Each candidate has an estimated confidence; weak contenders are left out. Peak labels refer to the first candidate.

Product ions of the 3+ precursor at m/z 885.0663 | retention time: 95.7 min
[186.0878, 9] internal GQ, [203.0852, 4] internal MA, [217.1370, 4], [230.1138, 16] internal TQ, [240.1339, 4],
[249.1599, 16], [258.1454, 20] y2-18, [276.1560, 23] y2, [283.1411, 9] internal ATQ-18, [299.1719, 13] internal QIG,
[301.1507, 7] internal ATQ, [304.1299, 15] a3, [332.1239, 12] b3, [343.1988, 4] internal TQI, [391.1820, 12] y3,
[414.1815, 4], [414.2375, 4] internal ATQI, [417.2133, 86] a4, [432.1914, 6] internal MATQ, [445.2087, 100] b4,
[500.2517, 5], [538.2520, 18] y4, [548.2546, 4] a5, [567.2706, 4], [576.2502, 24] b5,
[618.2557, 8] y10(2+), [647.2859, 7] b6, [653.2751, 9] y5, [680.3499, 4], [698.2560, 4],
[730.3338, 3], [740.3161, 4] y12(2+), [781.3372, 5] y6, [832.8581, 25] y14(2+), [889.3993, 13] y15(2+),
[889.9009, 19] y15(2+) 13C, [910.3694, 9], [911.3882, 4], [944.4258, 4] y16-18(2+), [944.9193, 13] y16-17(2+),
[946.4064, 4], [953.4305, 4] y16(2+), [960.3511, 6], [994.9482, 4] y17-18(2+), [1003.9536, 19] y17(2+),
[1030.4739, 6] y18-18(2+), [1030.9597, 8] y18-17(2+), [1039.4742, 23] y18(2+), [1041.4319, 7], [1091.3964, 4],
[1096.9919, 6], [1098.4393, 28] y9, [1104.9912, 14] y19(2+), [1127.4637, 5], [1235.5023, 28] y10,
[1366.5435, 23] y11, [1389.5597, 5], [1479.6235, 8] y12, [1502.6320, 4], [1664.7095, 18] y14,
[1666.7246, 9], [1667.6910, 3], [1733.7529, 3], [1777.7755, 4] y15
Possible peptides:
1. (pyro)-QGYIMATQIGQIMHGMEQDFDEK	0.99
Modified residues: cyclisation to pyroglutamate on the N-terminus
Theoretical neutral mass: 2652.1658 Da
Share of listed intensity explained: 85%
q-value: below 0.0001
Residues the ladder does not order: Q1-Y3, G10-Q11, G15-E17, E22-K23

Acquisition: The protease here was trypsin. The method of fragmentation was HCD.